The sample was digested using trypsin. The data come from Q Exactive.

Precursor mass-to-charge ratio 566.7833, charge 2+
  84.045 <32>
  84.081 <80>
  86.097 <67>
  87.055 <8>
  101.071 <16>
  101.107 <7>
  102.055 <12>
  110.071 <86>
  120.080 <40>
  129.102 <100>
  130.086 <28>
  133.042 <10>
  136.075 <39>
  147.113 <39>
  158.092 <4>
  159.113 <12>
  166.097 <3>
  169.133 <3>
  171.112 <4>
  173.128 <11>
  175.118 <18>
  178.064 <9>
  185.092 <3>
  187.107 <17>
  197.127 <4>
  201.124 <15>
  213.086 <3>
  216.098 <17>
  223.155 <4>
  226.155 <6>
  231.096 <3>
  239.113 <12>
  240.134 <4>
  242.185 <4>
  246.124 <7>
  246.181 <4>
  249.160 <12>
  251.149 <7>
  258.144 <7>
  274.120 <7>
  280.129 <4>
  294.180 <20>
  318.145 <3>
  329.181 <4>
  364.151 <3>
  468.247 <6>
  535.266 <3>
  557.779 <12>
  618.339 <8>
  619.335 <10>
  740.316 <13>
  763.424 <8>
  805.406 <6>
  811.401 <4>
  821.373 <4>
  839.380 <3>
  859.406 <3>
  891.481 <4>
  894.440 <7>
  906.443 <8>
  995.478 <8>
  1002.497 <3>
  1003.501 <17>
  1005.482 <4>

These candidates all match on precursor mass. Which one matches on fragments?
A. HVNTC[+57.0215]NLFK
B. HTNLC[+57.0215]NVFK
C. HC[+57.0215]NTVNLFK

B, sequence HTNLC[+57.0215]NVFK. b and y ions matched to peaks: 4 for A, 6 for B and 4 for C.

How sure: 0.99
Assigned peaks: imm. K-NH3 (84.081), imm. L/I (86.097), imm. N (87.055), imm. K (101.107), imm. H (110.071), imm. F (120.080), y1-H2O (129.102), y1-NH3 (130.086), imm. C(cam) (133.042), y1 (147.113), b2 (239.113), y2 (294.180), internal TNL (329.181), precursor-H2O++ (557.779), b6 (740.316), b7-H2O (821.373), b7 (839.380), y7 (894.440)